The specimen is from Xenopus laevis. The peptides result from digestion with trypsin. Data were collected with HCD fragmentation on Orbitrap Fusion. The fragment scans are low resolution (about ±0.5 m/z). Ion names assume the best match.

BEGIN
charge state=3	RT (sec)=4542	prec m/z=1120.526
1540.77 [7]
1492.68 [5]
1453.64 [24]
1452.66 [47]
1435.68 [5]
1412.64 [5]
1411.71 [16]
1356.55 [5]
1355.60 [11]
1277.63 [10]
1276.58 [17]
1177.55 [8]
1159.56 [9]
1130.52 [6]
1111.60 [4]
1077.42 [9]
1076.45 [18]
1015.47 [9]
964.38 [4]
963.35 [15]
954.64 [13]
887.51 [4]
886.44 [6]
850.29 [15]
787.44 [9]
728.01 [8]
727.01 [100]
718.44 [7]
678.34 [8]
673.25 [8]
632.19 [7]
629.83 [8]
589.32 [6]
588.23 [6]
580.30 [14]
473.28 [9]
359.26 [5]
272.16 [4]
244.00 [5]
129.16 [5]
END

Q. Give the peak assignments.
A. y3+ (359.26) | y6+ (673.25) | y7+ (787.44) | y8+ (886.44) | y9+ (1015.47) | y10+ (1130.52) | y12+ (1355.60) | y12++ (678.34) | y13+ (1452.66) | y13++ (727.01) | b5+ (588.23) | b7+ (850.29) | b8+ (963.35) | b9+ (1076.45) | b10+ (1177.55) | b10++ (589.32) | b11+ (1276.58) | b13+ (1492.68) | b17++ (954.64) | b10-H2O+ (1159.56) | b10-H2O++ (580.30) | a1+ (129.16) | a2+ (244.00) | y11++ or b11-H2O++ (629.83) | y8+ isotope (887.51) | b8+ isotope (964.38) | b9+ isotope (1077.42) | b11+ isotope (1277.63) | y12+ isotope (1356.55) | y13+ isotope (1453.64)

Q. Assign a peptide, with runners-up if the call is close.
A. RDNSDFDLLTVSETANEPPQDEVNSLNSPR, high, 99%

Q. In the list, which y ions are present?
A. y3, y6, y7, y8, y9, y10, y12 and y13.

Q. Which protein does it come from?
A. Eukaryotic translation initiation factor 3 subunit D (eif3d, Q7ZTM9), residues 284 to 313.